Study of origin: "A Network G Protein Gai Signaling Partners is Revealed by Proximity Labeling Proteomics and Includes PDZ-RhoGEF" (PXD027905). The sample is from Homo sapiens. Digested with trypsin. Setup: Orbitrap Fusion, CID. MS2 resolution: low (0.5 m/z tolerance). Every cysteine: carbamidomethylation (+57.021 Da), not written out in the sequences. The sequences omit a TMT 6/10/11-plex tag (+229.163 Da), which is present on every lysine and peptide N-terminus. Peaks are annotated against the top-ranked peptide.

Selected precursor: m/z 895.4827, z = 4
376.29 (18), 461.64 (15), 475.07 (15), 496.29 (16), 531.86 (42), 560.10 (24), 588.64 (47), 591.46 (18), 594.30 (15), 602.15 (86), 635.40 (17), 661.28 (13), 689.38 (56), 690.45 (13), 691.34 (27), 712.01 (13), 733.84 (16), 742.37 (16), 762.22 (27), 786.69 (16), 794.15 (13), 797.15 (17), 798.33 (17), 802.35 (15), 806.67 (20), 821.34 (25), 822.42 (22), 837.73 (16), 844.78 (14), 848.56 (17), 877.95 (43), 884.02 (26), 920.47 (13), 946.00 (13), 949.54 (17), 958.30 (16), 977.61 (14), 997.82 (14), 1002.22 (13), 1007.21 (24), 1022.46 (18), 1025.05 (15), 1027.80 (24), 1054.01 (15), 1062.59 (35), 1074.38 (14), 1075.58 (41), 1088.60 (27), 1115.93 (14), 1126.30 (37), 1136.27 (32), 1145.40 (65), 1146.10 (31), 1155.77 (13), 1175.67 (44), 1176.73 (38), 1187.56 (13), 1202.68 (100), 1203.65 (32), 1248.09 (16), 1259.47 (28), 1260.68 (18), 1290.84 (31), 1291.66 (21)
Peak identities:
  635.40 y5
  821.34 y7 +SV
  920.47 y8 +V
  977.61 y9 +G
  1202.68 y11 +PQ
  797.15 y14++ +YVQ
  946.00 y17++ +LGQ
  1145.40 y21++
  1259.47 y23++ +LD
  689.38 b4
  949.54 b6 +PY
  1062.59 b7 +L
  1175.67 b8 +L
  1290.84 b9 +D
  1075.58 b17++
  1088.60 y10-NH3
  690.45 b4 M+1
  1176.73 b8 M+1
  1203.65 y11 M+1
  1291.66 b9 M+1
Top candidate: MLSQPYLLDPSITLGQYVQPQGVSVVDFVR
Estimated confidence: good, 90%
Molecular formula: C161[13C]4H261N38[15N]O47S
Calculated mass: 3577.9057 Da
Precursor mass error: -1.1 ppm
Share of listed intensity explained: 40%
Bonds covered: 13 of 29
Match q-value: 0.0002
Protein: Elongation factor Ts, mitochondrial (TSFM, P43897)
Residues: 283-312
Protein's organism: Homo sapiens
Residues whose order the peaks leave open: M1-Q4, P5-Y6, P10-T13, L14-Q16, V18-Q19, P20-Q21, S24-V25, V26-R30